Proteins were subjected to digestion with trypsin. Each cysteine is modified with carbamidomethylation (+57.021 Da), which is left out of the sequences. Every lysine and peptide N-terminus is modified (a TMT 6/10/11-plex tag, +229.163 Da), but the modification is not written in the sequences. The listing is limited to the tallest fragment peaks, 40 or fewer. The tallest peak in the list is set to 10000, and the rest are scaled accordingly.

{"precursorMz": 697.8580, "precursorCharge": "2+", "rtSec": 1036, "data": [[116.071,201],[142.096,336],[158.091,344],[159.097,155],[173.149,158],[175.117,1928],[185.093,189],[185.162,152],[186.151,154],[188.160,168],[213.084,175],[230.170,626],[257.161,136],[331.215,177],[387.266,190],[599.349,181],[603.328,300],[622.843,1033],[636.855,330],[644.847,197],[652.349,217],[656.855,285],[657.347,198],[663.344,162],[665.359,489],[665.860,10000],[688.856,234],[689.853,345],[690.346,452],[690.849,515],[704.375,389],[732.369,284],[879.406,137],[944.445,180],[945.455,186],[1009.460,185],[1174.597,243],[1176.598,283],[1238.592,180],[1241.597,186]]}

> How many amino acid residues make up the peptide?
The peptide is 10 residues long.

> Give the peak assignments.
y1 = 175.117, y3 = 387.266, y5 = 663.344, b1 = 331.215, b4 = 603.328, b5 = 732.369, b6 = 879.406, y1-NH3 = 158.091, y2-NH3 = 257.161, y5-CH4SO = 599.349, b7-CH4SO = 944.445, a5 = 704.375, parent-CH4SO²⁺ = 665.860, parent-H2O²⁺ = 688.856, intact tag = 230.170, b7-CH4SO M+1 = 945.455

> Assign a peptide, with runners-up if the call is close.
1. TNSAEM(ox)EIVR, secure

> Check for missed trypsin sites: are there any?
Zero.